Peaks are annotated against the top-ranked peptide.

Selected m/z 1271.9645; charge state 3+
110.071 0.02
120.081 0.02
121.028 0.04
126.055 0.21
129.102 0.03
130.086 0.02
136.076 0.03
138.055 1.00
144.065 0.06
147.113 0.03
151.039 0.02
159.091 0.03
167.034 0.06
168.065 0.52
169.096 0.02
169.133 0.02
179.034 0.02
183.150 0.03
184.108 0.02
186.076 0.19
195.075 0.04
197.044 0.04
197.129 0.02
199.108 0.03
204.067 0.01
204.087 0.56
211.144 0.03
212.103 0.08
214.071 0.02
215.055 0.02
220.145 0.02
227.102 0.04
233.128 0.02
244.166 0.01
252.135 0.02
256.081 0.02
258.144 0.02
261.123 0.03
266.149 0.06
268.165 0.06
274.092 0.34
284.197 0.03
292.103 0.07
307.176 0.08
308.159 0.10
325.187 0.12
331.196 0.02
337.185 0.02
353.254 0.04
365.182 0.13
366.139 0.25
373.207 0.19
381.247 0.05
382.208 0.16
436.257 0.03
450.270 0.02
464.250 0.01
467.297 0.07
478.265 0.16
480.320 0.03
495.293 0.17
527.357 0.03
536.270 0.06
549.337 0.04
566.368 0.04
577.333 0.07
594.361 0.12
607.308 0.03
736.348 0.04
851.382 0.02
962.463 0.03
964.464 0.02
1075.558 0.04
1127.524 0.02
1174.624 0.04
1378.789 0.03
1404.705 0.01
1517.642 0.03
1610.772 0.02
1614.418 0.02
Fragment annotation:
  110.071 Imm-H
  129.102 y1-H2O
  130.086 y1-NH3
  136.076 Imm-Y
  147.113 y1
  184.108 a2
  195.075 b2-NH3
  212.103 b2
  258.144 y2-H2O
  268.165 PLG internal
  284.197 LGL internal
  307.176 b3-H2O
  308.159 b3-NH3
  325.187 b3
  365.182 b4-NH3
  373.207 y3
  381.247 PLGL internal
  382.208 b4
  467.297 a5
  478.265 b5-NH3
  480.320 PLGLV internal
  495.293 b5
  536.270 y4
  566.368 a6
  577.333 b6-NH3
  594.361 b6
  607.308 y5
  736.348 y6
  851.382 y7
  964.464 y8
  1127.524 y9
  1517.642 y12
  1610.772 y28 2+
ID: NPLGLVPVLENSQGHLVTESVITC(+57.02)EYLDEAYPEK
Chance of being right: 0.90
PTMs: carbamidomethylation on C24; Molecular formula: C169H265N41O57S; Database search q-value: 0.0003; Source protein: Glutathione S-transferase omega-1 (Gsto1, O09131); Protein's organism: Mus musculus

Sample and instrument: The study covers Homo sapiens and Mus musculus. Recorded for this sample: strain: Pan02 (pancreatic cancer cell line); material: exosomes from cell culture supernatant; extract: sequential ultracentrifugation, tryptic digest. Peptides were produced with trypsin as the protease. Ions fragmented via HCD.